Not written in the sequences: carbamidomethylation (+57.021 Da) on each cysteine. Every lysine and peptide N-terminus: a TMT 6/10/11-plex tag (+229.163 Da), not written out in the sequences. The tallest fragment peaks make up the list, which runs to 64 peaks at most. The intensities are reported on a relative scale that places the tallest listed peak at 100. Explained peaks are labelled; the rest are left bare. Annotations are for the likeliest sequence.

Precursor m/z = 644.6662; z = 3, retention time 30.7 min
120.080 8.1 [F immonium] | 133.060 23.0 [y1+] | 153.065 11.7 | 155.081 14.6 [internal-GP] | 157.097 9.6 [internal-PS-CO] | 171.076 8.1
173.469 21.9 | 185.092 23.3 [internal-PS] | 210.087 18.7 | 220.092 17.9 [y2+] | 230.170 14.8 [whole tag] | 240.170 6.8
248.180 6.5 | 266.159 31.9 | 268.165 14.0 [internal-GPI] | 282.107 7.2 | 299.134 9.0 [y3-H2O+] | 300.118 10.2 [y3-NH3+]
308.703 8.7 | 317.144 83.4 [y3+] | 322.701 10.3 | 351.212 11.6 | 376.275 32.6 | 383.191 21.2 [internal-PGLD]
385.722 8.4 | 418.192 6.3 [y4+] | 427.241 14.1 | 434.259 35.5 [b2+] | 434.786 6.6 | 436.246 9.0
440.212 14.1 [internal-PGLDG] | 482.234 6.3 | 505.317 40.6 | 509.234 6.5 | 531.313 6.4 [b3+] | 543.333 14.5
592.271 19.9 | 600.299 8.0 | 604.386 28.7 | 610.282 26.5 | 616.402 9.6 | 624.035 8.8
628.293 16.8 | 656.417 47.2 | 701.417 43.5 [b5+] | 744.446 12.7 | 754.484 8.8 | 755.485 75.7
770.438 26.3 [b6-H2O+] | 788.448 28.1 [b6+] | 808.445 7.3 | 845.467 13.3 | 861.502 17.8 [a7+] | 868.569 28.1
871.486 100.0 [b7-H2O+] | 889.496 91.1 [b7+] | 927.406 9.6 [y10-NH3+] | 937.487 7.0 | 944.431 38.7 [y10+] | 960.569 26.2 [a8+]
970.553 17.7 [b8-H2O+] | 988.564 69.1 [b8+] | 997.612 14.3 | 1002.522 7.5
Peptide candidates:
#1 FGPIGSTVPGLDGSTPSN | very high, 99%
Formula: C82[13C]4H135N20[15N]O29
Calculated monoisotopic mass: 1930.9839 Da
Intensity explained: 56%
Cleavages seen: 10 of 17
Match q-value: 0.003
Protein match: Glucanase (CTHT_0031000, G0S477)
Organism: Chaetomium thermophilum
Measured neutral mass: 1930.977 Da
Peptide ends: one end was not made by the enzyme

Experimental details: The biological material was derived from Thermochaetoides thermophila. Sample details: strain: CGMCC 3.17990; material: mycelium; medium: CCM medium; time: 3 days growth; temperature: 30, 50 and 55 °C mixed in one TMT set; fraction: 8. Cleavage enzyme: trypsin. The peptide ions were fragmented by HCD; the mass spectrometer was Q Exactive Plus.